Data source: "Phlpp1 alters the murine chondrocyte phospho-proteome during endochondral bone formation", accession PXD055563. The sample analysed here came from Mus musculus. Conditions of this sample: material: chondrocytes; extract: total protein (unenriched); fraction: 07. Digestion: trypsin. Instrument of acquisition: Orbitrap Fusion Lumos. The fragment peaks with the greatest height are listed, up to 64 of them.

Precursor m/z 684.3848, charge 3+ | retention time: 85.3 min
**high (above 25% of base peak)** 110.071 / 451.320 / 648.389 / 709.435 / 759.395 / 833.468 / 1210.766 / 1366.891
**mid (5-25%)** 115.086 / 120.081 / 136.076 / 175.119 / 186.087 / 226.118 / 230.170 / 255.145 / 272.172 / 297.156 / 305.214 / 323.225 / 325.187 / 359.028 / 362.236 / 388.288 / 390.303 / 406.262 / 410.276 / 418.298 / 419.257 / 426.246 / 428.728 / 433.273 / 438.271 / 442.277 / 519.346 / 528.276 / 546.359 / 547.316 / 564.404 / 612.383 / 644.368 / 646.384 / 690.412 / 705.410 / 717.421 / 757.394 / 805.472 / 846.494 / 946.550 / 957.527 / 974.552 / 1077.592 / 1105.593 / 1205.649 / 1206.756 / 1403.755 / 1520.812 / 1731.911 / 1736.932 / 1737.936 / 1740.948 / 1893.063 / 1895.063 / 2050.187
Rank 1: (tmtpro)-TLEGQLMQHPGLGIPR, probability 0.99
Modified residues: a TMTpro tag on the N-terminus
Molecular formula: C84[13C]7H152N24[15N]2O25S
Precursor error: +0.4 ppm
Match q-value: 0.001
Protein match: Unconventional myosin-XVIIIa (Myo18a, Q9JMH9)
Measured neutral mass: 2050.133 Da
Peak labels: 110.071 imm. H | 175.119 y1 | 186.087 internal GQ | 255.145 y2-NH3 | 272.172 y2 | 305.214 whole tag | 325.187 internal PGLG | 406.262 b1 | 438.271 internal PGLGI | 442.277 y4 | 519.346 b2 | 612.383 y6 | 648.389 b3 | 705.410 b4 | 709.435 y7 | 805.472 a5 | 833.468 b5 | 846.494 y8 | 946.550 b6 | 957.527 y9-NH3 | 974.552 y9 | 1077.592 b7 | 1105.593 y10 | 1205.649 b8 | 1403.755 y13